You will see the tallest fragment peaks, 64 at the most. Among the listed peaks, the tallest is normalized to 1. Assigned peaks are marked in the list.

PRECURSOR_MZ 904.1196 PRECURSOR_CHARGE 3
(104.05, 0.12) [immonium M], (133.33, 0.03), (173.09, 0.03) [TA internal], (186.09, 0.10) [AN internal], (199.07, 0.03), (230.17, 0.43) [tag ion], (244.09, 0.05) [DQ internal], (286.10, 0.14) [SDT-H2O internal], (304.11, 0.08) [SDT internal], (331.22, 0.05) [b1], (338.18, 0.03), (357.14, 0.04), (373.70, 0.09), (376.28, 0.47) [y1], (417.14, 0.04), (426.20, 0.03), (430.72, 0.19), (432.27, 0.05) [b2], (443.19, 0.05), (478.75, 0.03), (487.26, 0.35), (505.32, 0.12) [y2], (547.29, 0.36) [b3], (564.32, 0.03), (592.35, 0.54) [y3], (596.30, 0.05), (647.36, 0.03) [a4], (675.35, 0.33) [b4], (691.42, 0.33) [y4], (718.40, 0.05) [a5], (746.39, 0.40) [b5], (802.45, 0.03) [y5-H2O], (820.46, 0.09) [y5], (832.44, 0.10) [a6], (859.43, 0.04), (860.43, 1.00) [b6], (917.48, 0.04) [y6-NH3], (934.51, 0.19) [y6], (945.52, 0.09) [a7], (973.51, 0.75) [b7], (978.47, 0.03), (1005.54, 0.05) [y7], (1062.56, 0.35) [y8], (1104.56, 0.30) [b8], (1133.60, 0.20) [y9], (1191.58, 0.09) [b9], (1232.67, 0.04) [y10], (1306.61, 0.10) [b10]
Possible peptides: {"(+229.16)-TTDQANLMSDTAVAGANEVSEK(+229.16)": 0.99}
Modified residues: a TMT 6/10/11-plex tag on the N-terminus and a TMT 6/10/11-plex tag on K22; Mass error: -6.0 ppm; Share of listed intensity explained: 87%; Species: Danio rerio; Order not fixed by the main ion series: T11-A12

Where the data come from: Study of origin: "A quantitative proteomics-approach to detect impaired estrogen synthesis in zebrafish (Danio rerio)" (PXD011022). Taxon: Danio rerio. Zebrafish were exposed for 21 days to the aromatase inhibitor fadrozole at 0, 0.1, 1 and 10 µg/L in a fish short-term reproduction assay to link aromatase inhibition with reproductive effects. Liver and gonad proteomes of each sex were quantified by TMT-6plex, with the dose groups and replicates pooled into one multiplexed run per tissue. Conditions of this sample: material: testis; time: 21 days exposure. Proteins were proteolysed with trypsin. The peptides were measured on Q Exactive.